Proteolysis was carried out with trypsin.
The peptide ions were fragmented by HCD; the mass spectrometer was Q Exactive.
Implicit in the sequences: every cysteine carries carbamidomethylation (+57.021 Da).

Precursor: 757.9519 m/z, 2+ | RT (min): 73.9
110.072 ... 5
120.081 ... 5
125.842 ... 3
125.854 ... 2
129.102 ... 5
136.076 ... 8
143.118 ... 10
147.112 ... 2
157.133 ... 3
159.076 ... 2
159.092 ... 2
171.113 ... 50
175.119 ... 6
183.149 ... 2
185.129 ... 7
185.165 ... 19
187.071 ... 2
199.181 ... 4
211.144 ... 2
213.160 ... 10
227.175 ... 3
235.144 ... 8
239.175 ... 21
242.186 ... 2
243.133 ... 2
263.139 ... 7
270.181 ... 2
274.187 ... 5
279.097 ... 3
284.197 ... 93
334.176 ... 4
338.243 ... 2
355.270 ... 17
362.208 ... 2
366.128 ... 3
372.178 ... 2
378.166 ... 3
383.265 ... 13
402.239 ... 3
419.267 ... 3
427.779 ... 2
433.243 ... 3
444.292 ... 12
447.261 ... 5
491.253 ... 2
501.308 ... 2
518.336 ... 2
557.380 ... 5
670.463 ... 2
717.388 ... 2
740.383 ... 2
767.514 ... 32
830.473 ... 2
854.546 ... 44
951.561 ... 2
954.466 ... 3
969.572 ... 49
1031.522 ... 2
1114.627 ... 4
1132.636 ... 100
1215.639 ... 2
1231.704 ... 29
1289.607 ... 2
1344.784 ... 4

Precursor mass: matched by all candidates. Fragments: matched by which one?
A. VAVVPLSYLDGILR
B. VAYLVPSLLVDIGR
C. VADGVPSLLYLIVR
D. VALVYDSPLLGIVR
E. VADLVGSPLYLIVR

D
Tally of matched b and y ions: 5 for A, 6 for B, 4 for C, 15 for D and 4 for E.

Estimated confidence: firm
Fragment matches:
175.119: y1
274.187: y2
444.292: y4
557.380: y5
670.463: y6
767.514: y7
854.546: y8
427.779: y8^2
969.572: y9
1132.636: y10
1231.704: y11
1344.784: y12
171.113: b2
284.197: b3
383.265: b4
419.267: y8-NH3^2
951.561: y9-H2O
1114.627: y10-H2O
143.118: a2
355.270: a4
157.133: int(AL-CO)
183.149: int(PL-CO)
185.129: int(AL)
185.165: int(LV-CO)
199.181: int(LL-CO)
211.144: int(PL)
213.160: int(LV)
227.175: int(LL)
235.144: int(VY-CO)
263.139: int(VY)
270.181: int(GIV)
279.097: int(YD)
366.128: int(YDS)
378.166: int(VYD)
447.261: int(ALVY)
491.253: int(LVYD)
136.076: immonium Y